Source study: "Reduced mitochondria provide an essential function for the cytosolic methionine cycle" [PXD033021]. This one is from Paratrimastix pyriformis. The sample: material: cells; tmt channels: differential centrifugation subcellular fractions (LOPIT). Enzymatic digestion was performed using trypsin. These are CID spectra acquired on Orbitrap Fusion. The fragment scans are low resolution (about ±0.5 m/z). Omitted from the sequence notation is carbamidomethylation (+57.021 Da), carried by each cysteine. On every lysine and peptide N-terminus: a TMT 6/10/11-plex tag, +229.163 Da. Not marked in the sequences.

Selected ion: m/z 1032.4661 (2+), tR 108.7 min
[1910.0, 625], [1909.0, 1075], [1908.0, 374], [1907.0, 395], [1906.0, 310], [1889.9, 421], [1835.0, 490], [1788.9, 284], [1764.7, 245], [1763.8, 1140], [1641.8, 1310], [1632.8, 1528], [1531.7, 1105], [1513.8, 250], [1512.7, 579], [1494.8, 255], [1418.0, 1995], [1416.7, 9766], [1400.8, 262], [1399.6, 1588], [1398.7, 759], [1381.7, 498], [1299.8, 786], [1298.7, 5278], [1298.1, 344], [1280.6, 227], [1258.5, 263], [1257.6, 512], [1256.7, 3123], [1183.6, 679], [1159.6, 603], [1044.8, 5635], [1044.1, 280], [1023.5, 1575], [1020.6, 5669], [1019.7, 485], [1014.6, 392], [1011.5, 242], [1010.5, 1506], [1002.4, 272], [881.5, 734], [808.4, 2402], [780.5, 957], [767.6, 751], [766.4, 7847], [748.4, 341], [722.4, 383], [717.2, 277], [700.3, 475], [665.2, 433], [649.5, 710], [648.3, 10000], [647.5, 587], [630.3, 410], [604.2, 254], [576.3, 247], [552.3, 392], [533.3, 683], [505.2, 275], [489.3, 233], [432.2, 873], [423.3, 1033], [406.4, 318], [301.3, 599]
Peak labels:
423.3 → y3
552.3 → y4
881.5 → y7
1044.8 → y8
1159.6 → y9
1256.7 → y10
1416.7 → y11
1531.7 → y12
1632.8 → y13
1763.8 → y14
301.3 → b1
432.2 → b2
533.3 → b3
648.3 → b4
808.4 → b5
1020.6 → b7
1183.6 → b8
1298.7 → b9
1399.6 → b10
1512.7 → b11
1641.8 → b12
1788.9 → b13
1889.9 → b14
406.4 → y3-NH3
647.5 → y5-H2O
748.4 → y6-H2O
1398.7 → y11-H2O
630.3 → b4-H2O
1002.4 → b7-H2O
1280.6 → b9-H2O
1381.7 → b10-H2O
1494.8 → b11-H2O
505.2 → a3
780.5 → a5
766.4 → y6 or y12++
1023.5 → prec-H2O++
649.5 → b4 iso1
1257.6 → y10 iso1
1299.8 → b9 iso1
1400.8 → b10 iso1
1764.7 → y14 iso1
Proposed peptide: AMTDCPDYDTLEFTR
Reliability: secure
Chemical formula: C85[13C]4H135N20[15N]O31S2
Monoisotopic mass: 2062.9179 Da
Explained intensity: 86%
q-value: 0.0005
From protein: DNA helicase (PAPYR_5678, A0ABQ8ULA4)
Species: Paratrimastix pyriformis
Termini: one end was not made by the enzyme
Order not fixed by the main ion series: none